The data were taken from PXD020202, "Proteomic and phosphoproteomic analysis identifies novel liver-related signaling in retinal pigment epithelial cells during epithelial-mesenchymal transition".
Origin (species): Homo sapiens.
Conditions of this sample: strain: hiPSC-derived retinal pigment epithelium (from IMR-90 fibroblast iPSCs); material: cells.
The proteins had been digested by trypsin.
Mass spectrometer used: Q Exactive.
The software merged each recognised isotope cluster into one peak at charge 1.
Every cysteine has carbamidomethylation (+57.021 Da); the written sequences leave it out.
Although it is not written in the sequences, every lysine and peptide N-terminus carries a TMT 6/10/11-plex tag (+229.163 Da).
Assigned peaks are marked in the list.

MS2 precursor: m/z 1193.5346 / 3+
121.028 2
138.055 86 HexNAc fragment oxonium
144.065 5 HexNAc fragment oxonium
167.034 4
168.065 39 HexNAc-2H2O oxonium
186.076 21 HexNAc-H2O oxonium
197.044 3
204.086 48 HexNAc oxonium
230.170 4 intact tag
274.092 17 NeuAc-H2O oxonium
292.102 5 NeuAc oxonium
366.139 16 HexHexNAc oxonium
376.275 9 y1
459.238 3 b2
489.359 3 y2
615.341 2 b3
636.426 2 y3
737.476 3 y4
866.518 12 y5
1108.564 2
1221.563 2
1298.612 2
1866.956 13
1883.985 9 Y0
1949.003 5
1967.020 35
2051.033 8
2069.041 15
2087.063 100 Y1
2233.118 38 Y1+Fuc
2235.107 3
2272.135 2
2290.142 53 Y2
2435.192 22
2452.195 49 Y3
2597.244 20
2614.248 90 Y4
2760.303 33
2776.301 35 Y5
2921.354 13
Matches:
  NDRN[Glycan:HexNAc3Hex4Fuc1NeuAc1]SSDETFLK	90%
Modifications: an N-glycan of composition HexNAc3Hex4Fuc1NeuAc1 on N4
Intensity explained: 78%
Bonds covered: 7 of 11
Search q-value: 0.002
Protein match: Transmembrane glycoprotein NMB (GPNMB, Q14956)
Residues: 246-257
Neutral mass: 3577.582 Da